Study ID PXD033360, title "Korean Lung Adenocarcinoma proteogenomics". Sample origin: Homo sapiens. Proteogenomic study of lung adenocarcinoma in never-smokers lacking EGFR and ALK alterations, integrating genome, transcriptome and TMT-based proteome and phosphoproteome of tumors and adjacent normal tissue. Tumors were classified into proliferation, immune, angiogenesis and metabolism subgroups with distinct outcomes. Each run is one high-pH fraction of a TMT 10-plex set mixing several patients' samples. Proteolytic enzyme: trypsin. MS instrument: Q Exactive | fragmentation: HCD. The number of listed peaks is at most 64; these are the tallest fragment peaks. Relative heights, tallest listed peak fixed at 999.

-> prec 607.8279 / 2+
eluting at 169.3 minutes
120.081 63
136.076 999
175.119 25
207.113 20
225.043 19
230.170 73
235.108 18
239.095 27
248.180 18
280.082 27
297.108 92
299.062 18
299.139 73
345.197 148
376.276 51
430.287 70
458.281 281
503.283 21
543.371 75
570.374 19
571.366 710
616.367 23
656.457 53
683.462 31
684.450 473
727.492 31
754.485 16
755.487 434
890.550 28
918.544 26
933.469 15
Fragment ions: Imm-Y at 136.076, int AY-CO at 207.113, tag ion at 230.170, int AY at 235.108, y2 at 297.108, b1 at 345.197, a2 at 430.287, b2 at 458.281, a3 at 543.371, b3 at 571.366, a4 at 656.457, b4 at 684.450, a5 at 727.492, b5 at 755.487, a6 at 890.550, b6 at 918.544
Best match: [TMT6plex]-DLLIAYYD
Reliability: 99%
Modified residues: a TMT 6/10/11-plex tag on the N-terminus
Elemental formula: C55[13C]4H88N9[15N]O17
Monoisotopic mass: 1213.6433 Da
Intensity explained: 89%
Bond coverage: 6 of 7
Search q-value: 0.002
Organism: Homo sapiens
Neutral mass: 1213.641 Da
Termini: one end was not made by the enzyme
Residues whose order the peaks leave open: Y7-D8